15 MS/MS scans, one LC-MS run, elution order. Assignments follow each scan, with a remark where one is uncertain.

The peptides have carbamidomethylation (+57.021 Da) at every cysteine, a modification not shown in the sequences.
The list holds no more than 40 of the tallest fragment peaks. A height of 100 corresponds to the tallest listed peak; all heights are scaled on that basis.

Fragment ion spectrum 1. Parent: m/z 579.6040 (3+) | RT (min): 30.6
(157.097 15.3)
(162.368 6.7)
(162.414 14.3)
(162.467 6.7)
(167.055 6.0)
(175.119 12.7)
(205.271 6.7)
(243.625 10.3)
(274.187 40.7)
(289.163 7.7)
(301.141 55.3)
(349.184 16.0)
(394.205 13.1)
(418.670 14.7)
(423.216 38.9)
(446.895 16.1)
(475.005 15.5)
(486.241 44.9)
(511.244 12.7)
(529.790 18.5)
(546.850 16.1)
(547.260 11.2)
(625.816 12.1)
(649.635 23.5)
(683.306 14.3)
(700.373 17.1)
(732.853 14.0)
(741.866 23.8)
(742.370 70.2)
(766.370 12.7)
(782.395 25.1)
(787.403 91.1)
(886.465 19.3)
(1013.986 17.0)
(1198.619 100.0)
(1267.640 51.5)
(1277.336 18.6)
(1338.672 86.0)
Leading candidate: GVGSAS[+79.9663]PTNVSTLHSSR
How sure: 0.90
Alternative assignments: GVGS[+79.9663]ASPTNVSTLHSSR (0.05)
Cleavages seen: 9 of 16
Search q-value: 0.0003
Order not shown by the fragments: G1-V2, G3-A5, P7-N9, T12-L13
Annotated peaks (first sequence):
175.12: y1+ +R
349.18: y3+ +SS
486.24: y4+ +H
243.63: y4++
700.37: y6+ +TL
787.40: y7+ +S
394.21: y7++
886.47: y8+ +V
1198.62: y11+ +PTN
683.31: y12++ +S[+79.9663]
157.10: b2+ +GV
1267.64: y12-H3PO4+
1338.67: y13-H3PO4+
741.87: y15-H3PO4++
732.85: b16-H3PO4++

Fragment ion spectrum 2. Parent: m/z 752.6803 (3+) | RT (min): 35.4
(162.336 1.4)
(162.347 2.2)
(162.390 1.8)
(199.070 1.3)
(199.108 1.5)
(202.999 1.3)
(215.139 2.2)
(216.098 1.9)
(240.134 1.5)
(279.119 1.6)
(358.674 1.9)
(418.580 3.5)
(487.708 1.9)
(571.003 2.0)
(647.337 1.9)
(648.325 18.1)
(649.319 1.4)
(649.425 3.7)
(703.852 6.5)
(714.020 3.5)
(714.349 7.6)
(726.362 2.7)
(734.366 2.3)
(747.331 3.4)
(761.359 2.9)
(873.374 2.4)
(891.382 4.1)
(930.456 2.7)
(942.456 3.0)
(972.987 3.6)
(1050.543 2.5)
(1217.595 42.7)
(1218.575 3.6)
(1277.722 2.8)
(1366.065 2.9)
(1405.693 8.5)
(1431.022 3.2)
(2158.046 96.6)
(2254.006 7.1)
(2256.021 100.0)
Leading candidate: TNT[+79.9663]AEKNSLPTKEDIEEEK
How sure: 0.70
Alternative assignments: TNTAEKNS[+79.9663]LPTKEDIEEEK (0.15)
Annotated peaks (first sequence):
647.34: y5+
891.38: y7+ +ED
1217.60: y10+ +PTK
930.46: y16++
216.10: b2+ +TN
873.37: y7-H2O+
199.07: b2-NH3+
2256.02: parent+

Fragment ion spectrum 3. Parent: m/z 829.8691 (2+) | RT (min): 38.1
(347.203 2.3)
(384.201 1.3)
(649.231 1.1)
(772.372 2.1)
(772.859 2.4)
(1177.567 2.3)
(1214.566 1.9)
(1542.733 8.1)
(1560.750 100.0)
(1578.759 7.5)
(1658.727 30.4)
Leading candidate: RTGS[+79.9663]NAQAMLSDTAR
How sure: 0.40
Alternative assignments: RT[+79.9663]GSNAQAMLSDTAR (0.15); other (0.45)
Annotated peaks (first sequence):
347.20: y3+ +TAR
1177.57: y11+
384.20: b4-H3PO4+
1214.57: b12-H3PO4+
1658.73: parent+

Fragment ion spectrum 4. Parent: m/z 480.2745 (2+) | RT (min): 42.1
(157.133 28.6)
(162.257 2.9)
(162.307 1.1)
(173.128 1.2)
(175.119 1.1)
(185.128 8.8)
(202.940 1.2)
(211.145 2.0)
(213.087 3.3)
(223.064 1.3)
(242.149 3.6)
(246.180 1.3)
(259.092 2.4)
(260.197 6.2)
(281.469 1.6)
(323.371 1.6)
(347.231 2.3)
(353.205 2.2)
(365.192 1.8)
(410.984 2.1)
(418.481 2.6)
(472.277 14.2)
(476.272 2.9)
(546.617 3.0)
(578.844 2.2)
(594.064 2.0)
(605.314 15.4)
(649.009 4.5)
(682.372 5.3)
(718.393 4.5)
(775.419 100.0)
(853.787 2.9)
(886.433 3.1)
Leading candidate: ALGIEETVK
How sure: 0.99
Alternative assignments: none in contention
Cleavages seen: 6 of 8
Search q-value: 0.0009
Order not shown by the fragments: A1-L2, V8-K9
Annotated peaks:
246.18: y2+ +VK
347.23: y3+ +T
476.27: y4+ +E
605.31: y5+ +E
718.39: y6+ +I
775.42: y7+ +G
185.13: b2+ +AL
242.15: b3+ +G
157.13: a2+
259.09: EE internal

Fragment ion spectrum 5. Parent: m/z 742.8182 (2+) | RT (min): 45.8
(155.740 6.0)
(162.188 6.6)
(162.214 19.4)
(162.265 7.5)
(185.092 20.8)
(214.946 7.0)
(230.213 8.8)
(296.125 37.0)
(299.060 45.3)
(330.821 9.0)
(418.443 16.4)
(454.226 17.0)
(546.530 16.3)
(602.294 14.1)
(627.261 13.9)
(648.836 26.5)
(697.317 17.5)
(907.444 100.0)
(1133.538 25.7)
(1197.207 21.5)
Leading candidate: SPS[+79.9663]PEPIYNSEGK
How sure: 0.80
Alternative assignments: S[+79.9663]PSPEPIYNSEGK (0.10)
Annotated peaks (first sequence):
697.32: y6+
907.44: y8+ +PI
454.23: y8++
1133.54: y10+ +PE
185.09: b2+ +SP

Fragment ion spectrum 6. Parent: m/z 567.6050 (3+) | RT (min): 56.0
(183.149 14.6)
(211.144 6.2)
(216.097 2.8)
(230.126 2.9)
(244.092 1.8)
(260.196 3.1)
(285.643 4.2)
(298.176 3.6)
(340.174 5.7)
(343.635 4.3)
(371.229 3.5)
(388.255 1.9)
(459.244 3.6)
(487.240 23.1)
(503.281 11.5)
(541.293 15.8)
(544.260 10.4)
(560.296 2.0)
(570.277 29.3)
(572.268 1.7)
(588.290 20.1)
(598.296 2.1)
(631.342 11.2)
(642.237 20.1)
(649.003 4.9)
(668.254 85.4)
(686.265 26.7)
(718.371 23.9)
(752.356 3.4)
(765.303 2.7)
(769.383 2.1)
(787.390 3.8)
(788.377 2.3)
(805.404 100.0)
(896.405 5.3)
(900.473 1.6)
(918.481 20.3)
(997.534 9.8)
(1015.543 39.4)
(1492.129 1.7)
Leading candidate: RNS[+79.9663]FTPLSSQDQIK
How sure: 0.99
Alternative assignments: none in contention
Cleavages seen: 8 of 13
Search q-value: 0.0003
Order not shown by the fragments: R1-T5, I13-K14
Annotated peaks:
260.20: y2+ +IK
388.26: y3+ +Q
503.28: y4+ +D
631.34: y5+ +Q
718.37: y6+ +S
805.40: y7+ +S
918.48: y8+ +L
1015.54: y9+ +P
686.27: b5+
343.64: b5++
896.41: b7+ +PL
371.23: y3-NH3+
787.39: y7-H2O+
788.38: y7-NH3+
900.47: y8-H2O+
997.53: y9-H2O+
340.17: b3-H3PO4+
487.24: b4-H3PO4+
588.29: b5-H3PO4+
668.25: b5-H2O+
765.30: b6-H2O+
183.15: PL-CO internal
211.14: PL internal
216.10: SQ internal
244.09: QD internal
298.18: PLS internal

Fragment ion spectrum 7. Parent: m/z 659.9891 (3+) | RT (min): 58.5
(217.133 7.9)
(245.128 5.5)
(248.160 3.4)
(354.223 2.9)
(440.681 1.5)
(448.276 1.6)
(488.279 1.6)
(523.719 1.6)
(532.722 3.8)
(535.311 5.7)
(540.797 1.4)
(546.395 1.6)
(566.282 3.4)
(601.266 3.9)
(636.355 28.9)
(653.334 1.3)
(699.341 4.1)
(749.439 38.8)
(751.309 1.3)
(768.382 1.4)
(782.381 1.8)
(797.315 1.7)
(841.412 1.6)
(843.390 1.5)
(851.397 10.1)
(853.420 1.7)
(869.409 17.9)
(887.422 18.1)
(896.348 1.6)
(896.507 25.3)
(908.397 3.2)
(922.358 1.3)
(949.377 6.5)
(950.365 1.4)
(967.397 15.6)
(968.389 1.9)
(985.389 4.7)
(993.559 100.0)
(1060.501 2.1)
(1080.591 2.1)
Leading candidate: RKS[+79.9663]ETDTSPFLTSSLTK
How sure: 0.80
Alternative assignments: RKSET[+79.9663]DTSPFLTSSLTK (0.20)
Annotated peaks (first sequence):
248.16: y2+ +TK
448.28: y4+ +SL
535.31: y5+ +S
636.36: y6+ +T
749.44: y7+ +L
896.51: y8+ +F
993.56: y9+ +P
1080.59: y10+ +S
540.80: y10++
797.32: b6+
985.39: b8+ +TS
488.28: y9-H2O++
354.22: b3-H3PO4+
699.34: b6-H3PO4+
440.68: b7-H2O++
887.42: b8-H3PO4+
532.72: b9-H2O++
217.13: PF-CO internal
245.13: PF internal

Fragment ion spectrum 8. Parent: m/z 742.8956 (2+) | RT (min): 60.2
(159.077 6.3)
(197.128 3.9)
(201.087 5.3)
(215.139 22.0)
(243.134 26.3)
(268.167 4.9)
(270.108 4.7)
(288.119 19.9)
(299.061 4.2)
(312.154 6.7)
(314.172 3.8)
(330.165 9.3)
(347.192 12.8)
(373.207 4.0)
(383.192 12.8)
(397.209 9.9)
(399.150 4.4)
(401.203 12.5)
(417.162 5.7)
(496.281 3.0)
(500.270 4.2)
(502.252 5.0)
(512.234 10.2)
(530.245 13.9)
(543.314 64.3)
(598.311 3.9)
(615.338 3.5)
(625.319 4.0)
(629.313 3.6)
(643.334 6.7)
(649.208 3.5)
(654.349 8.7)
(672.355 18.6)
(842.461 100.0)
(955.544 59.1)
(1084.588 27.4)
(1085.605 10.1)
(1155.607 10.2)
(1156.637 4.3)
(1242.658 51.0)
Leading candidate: LESAEIVAEPVAEK
How sure: 0.99
Alternative assignments: none in contention
Cleavages seen: 8 of 13
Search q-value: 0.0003
Order not shown by the fragments: L1-E2, V7-A8, P10-V11, A12-K14
Annotated peaks:
347.19: y3+ +AEK
543.31: y5+ +PV
672.36: y6+ +E
842.46: y8+ +VA
955.54: y9+ +I
1084.59: y10+ +E
1242.66: y12+ +SA
243.13: b2+ +LE
330.17: b3+ +S
401.20: b4+ +A
530.25: b5+ +E
643.33: b6+ +I
654.35: y6-H2O+
312.15: b3-H2O+
383.19: b4-H2O+
512.23: b5-H2O+
625.32: b6-H2O+
215.14: a2+
373.21: a4+
502.25: a5+
615.34: a6+
159.08: SA internal
197.13: PV internal
201.09: AE internal
268.17: PVA internal
270.11: ESA-H2O internal
288.12: ESA internal
314.17: AEI internal
397.21: VAEP internal
417.16: ESAE internal

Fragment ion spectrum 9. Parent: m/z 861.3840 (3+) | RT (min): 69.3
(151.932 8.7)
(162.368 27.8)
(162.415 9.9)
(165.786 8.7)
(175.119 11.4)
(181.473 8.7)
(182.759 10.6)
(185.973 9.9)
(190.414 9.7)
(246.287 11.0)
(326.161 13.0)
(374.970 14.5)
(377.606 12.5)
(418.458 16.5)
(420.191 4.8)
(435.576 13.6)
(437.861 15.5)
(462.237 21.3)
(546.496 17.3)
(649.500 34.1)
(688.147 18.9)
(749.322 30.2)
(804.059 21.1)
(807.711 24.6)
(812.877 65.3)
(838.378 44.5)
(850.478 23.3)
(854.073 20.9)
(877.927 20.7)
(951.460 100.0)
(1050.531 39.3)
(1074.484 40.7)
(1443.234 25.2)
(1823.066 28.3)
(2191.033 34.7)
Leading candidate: ARTDHGAEIVYQS[+79.9663]PDISMDGSPR
How sure: 0.85
Alternative assignments: other (0.15)
Cleavages seen: 6 of 22
Order not shown by the fragments: A1-E8, Y11-S13, P14-I16, S17-P22
Annotated peaks:
175.12: y1+ +R
749.32: y7+
1074.48: y10+ +PDI
838.38: b8+
951.46: b9+ +I
1050.53: b10+ +V

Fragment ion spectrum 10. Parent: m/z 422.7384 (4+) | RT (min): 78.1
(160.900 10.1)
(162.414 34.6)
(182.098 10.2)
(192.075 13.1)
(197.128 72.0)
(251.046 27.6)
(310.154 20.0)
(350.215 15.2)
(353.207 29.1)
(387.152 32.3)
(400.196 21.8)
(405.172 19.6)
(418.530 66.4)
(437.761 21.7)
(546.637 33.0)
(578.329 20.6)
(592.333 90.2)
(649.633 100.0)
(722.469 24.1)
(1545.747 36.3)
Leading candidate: EIYVHILDLSETKK
How sure: 0.60
Alternative assignments: other (0.40)
Annotated peaks:
592.33: y5+
353.21: y6++ +L

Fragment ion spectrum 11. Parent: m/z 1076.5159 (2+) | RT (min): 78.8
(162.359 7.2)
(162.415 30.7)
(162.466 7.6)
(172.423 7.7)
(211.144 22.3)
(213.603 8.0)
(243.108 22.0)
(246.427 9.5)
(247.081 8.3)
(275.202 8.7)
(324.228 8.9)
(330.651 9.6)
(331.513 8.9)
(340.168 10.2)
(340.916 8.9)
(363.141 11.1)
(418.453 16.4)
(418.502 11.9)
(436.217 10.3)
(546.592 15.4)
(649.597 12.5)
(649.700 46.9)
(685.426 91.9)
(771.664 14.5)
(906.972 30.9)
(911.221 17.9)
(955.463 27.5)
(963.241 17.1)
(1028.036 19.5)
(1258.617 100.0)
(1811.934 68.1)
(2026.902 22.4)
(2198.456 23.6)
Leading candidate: NQPLITEPS[+79.9663]YEDPALEKK
How sure: 0.90
Alternative assignments: none in contention
Cleavages seen: 4 of 17
Order not shown by the fragments: N1-Q2, L4-D12, P13-E16
Annotated peaks:
275.20: y2+ +KK
685.43: y6+
955.46: y16++
243.11: b2+ +NQ
340.17: b3+ +P
1258.62: y11-H3PO4+
1811.93: y16-H3PO4+
436.22: b4-NH3+
211.14: PL internal
324.23: PLI internal

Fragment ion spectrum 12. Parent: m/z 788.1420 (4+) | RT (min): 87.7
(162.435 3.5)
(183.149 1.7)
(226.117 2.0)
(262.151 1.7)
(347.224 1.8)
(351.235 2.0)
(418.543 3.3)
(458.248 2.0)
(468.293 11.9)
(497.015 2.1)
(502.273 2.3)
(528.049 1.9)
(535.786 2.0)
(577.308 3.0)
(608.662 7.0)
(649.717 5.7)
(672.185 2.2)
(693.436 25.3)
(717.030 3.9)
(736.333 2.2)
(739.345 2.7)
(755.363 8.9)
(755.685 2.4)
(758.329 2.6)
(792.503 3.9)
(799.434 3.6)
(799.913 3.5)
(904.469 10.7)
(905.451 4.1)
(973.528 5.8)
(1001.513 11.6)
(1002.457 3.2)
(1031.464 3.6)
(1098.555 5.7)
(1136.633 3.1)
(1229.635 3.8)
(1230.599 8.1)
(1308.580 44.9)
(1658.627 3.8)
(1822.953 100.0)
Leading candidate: GTLIHQAGGS[+79.9663]PPMPGASSSSLTNEVPKPPVR
How sure: 0.80
Alternative assignments: GT[+79.9663]LIHQAGGSPPMPGASSSSLTNEVPKPPVR (0.05); other (0.15)
Annotated peaks (first sequence):
468.29: y4+
693.44: y6+ +PK
347.22: y6++
792.50: y7+ +V
1136.63: y10+ +TNE
799.43: y15++
1822.95: y18+ +PGA
1002.46: b10+
904.47: b10-H3PO4+
1001.51: b11-H3PO4+
1098.56: b12-H3PO4+
226.12: PGA internal

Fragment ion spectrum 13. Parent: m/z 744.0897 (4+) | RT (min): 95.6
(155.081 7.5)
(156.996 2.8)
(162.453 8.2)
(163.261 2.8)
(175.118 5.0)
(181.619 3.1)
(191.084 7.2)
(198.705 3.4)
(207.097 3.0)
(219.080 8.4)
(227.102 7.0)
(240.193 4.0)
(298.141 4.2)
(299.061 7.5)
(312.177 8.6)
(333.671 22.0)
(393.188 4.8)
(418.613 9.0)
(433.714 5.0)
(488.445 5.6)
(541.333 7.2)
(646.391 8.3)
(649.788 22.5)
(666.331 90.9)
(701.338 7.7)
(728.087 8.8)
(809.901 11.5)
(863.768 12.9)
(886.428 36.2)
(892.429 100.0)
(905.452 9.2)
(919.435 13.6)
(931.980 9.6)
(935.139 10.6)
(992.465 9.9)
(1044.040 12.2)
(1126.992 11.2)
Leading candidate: M[+15.9949]AS[+79.9663]CDLLSHTVGRPEALFPEPQEHR
How sure: 0.75
Alternative assignments: M[+15.9949]ASCDLLS[+79.9663]HTVGRPEALFPEPQEHR (0.15)
Annotated peaks (first sequence):
175.12: y1+ +R
312.18: y2+ +H
666.33: y5+ +PQE
333.67: y5++
892.43: y7+ +PE
931.98: y16++
1044.04: y18++ +SH
219.08: b2+ +M[+15.9949]A
155.08: b2-CH4SO+
992.47: b18-H3PO4++
191.08: a2+
728.09: parent-CH4SO++++
227.10: PE internal
298.14: PEA internal

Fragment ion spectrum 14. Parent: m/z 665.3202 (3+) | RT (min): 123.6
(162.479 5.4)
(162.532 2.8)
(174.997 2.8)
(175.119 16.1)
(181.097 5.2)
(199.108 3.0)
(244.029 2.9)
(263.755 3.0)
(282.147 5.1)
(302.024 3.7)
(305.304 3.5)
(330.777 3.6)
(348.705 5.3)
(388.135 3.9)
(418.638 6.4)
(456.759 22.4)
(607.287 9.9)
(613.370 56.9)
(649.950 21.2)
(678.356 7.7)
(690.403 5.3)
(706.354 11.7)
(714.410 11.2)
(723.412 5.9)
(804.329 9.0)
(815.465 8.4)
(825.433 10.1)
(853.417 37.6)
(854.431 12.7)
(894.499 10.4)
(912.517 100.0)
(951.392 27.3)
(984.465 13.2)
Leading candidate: AIS[+79.9663]HTDVFMPTTPLLDR
How sure: 0.60
Alternative assignments: AISHT[+79.9663]DVFMPTTPLLDR (0.40)
Annotated peaks (first sequence):
175.12: y1+ +R
613.37: y5+
714.41: y6+ +T
815.47: y7+ +T
912.52: y8+ +P
456.76: y8++
804.33: b7+
951.39: b8+ +F
348.71: y6-H2O++
894.50: y8-H2O+
607.29: b6-H3PO4+
706.35: b7-H3PO4+
853.42: b8-H3PO4+
984.47: b9-H3PO4+
181.10: PT-H2O internal
199.11: PT internal

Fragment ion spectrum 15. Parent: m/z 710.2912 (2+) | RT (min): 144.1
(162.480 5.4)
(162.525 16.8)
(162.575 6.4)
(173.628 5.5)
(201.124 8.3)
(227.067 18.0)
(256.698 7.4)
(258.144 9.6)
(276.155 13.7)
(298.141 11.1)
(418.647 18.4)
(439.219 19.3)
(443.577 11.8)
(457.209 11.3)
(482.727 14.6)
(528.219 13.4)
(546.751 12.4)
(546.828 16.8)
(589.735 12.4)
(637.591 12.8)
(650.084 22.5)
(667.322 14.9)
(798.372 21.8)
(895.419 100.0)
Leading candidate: [+42.0106]-SDLS[+79.9663]PMDLYEK
How sure: 0.85
Alternative assignments: [+42.0106]-S[+79.9663]DLSPMDLYEK (0.15)
Cleavages seen: 5 of 10
Order not shown by the fragments: S1-S4, D7-L8, E10-K11
Annotated peaks (first sequence):
276.16: y2+ +EK
439.22: y3+ +Y
667.32: y5+ +DL
798.37: y6+ +M
895.42: y7+ +P
258.14: y2-H2O+
482.73: y8-H3PO4++
227.07: b2-H2O+
457.21: PMDL internal

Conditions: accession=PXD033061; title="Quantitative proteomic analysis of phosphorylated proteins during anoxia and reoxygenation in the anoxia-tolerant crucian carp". Organism of origin: Carassius carassius. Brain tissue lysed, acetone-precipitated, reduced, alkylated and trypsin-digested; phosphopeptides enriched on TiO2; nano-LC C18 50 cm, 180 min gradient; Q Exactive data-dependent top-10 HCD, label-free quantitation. Sample details: material: brain; extract: phosphopeptides (TiO2 enrichment). Protease used: trypsin. The data come from Q Exactive.